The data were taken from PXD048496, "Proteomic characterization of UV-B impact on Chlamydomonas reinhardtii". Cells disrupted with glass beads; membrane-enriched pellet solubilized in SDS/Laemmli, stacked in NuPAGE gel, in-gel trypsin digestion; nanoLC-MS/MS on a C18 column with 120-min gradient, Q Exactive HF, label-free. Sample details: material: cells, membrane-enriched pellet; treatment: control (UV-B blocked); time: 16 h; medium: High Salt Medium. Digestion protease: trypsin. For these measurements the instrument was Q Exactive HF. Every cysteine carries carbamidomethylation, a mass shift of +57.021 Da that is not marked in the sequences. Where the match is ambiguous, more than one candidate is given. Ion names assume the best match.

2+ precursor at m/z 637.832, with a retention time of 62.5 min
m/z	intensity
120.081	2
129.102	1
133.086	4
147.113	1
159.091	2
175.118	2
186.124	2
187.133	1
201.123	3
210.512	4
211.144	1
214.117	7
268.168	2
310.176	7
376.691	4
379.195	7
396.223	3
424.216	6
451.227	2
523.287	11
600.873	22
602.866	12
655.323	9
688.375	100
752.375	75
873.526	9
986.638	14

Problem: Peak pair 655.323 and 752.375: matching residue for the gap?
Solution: A residue mass of 97.053, that of proline (P), matches the observed gap of 97.052.

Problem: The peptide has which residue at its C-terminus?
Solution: Residue: arginine (R).

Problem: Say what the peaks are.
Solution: 120.081 F immonium | 175.118 y1+ | 310.176 b3+ | 376.691 y6++ | 396.223 a4+ | 424.216 b4+ | 523.287 b5+ | 655.323 y5+ | 688.375 y6-CH4SO+ | 752.375 y6+

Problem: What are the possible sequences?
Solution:
  [-17.0265]-QVVNVPSFM[+15.9949]VR	confident

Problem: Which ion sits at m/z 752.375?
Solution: m/z 752.375 is assigned as y6+, that is, the last 6 residues (PSFMVR), charge 1+.

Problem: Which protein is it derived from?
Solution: Uncharacterized protein (CHLRE_08g359750v5, A8JGF8), residues 141 to 151; the same sequence is also encoded elsewhere (other genes: 1).